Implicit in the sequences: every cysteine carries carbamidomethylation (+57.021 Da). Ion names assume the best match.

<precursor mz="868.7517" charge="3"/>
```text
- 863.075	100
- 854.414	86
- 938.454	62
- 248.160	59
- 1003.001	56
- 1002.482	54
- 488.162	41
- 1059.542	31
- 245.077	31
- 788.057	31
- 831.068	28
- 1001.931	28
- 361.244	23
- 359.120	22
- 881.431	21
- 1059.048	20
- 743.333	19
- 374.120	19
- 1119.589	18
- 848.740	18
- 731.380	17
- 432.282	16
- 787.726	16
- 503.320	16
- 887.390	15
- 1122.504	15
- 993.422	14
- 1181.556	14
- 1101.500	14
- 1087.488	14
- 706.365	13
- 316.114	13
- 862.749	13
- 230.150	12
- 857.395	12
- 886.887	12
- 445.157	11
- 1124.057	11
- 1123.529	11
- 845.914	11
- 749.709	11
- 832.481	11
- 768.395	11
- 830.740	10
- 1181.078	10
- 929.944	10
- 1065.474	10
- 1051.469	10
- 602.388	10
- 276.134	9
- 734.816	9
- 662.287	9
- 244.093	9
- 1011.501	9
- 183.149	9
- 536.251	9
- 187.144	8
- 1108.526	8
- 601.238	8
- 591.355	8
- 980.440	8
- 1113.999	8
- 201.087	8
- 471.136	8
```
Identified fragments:
ion	m/z
y2	248.160
y3	361.244
y4	432.282
y5	503.320
y6	602.388
y8	832.481
y11	1119.589
y14++	731.380
y16++	845.914
y17++	881.431
y18++	938.454
y20++	1059.048
y22++	1181.078
y22+++	787.726
y23+++	830.740
b2	244.093
b3	359.120
b4	488.162
b13++	743.333
b16++	886.887
b18++	1001.931
b19++	1051.469
b21++	1122.504
y2-H2O	230.150
y18-NH3++	929.944
b13-NH3++	734.816
b18-NH3++	993.422
b21-NH3++	1113.999
p-H2O+++	862.749
p-NH3+++	863.075
int AE	201.087
int ED	245.077
int EDE	374.120
y22+++ isotope	788.057
y23+++ isotope	831.068
b16++ isotope	887.390
y20++ isotope	1059.542
Peptide candidates:
1) [Carbamyl]-AEDELKNANDRADSAETEVAALTK (85%)
PTMs: carbamylation on the N-terminus
Elemental formula: C105H174N32O45
Calculated mass: 2603.2311 Da
Precursor mass error: +0.8 ppm
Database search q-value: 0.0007
Protein match: Tropomyosin (NEMVEDRAFT_v1g237239, Q6S5G5)
Location: 25-48
Measured neutral mass: 2603.233 Da

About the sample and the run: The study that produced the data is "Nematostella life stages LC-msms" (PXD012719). Species sampled: Nematostella vectensis. The protein sample was treated with trypsin for digestion. The fragmentation method was HCD, and the measurements were made on Q Exactive.